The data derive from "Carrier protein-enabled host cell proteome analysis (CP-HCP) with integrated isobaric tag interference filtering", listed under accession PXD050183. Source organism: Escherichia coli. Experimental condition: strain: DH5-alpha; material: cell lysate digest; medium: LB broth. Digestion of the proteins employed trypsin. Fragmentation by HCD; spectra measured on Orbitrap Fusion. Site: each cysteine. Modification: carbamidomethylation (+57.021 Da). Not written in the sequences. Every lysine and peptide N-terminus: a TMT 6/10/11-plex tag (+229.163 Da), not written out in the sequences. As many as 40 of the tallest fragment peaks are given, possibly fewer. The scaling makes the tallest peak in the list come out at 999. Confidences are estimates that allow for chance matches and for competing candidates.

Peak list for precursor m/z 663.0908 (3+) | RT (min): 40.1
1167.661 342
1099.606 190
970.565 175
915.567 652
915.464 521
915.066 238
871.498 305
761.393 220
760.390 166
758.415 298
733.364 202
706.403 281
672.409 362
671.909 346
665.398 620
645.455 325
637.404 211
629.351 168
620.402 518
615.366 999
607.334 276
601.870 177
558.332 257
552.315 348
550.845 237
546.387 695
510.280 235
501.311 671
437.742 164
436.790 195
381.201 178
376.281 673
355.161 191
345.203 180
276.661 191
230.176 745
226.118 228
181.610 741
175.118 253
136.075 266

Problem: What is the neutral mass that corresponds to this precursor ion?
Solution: Mass (neutral) 1986.251 Da, computed as (m/z − 1.00728) × 3.

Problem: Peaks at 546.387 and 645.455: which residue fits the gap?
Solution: Subtraction gives 99.068, which matches the residue mass of valine (V) (99.068).

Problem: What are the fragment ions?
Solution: y_1 376.281 | b_4++ 436.790 | b_5++ 501.311 | y_3 546.387 | b_6++ 550.845 | b_7++ 615.366 | y_4 645.455 | b_8++ 671.909 | b_8++ isotope 672.409

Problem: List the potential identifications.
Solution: KVGEEVEIVGIK (confidence 99%)

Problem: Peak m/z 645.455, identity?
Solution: The peak at m/z 645.455 is y_4: the last 4 residues (VGIK), charge 1+.

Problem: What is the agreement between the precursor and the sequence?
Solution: m/z (calc) = 663.0851; error = +8.7 ppm.